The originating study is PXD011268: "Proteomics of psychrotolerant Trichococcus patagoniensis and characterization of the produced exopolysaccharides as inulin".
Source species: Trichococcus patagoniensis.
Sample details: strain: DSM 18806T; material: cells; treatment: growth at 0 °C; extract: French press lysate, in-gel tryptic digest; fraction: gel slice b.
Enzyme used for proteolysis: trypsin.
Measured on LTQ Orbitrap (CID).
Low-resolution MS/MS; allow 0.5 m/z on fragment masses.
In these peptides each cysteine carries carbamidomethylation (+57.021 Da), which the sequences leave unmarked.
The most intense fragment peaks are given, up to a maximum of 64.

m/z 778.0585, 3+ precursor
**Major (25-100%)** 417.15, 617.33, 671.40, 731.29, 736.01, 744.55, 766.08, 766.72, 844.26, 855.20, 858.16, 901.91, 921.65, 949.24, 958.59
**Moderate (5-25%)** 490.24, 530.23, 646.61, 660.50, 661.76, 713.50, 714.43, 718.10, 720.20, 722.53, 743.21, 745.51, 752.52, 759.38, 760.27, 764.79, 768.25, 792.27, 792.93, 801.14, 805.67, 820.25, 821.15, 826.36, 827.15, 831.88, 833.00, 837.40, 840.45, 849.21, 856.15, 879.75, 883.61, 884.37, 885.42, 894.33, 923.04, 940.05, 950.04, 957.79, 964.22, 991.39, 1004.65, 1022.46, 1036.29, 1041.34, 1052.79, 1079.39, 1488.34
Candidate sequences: {"VKYVSSETFANDFINSIQNR": "confident, 99%"}
PTMs: none
Chemical formula: C103H158N28O34
Bonds covered: 12 of 19
Species: Trichococcus patagoniensis
Precursor neutral mass: 2331.154 Da
Peak labels: 417.15 (y3), 530.23 (y4), 617.33 (y5), 731.29 (y6), 844.26 (y7), 991.39 (y8), 646.61 (y11++), 1052.79 (y18++), 490.24 (b4), 894.33 (b8), 1041.34 (b9), 671.40 (b12++), 744.55 (b13++), 858.16 (b15++), 901.91 (b16++), 958.59 (b17++), 1022.46 (b18++), 1079.39 (b19++), 736.01 (b13-H2O++)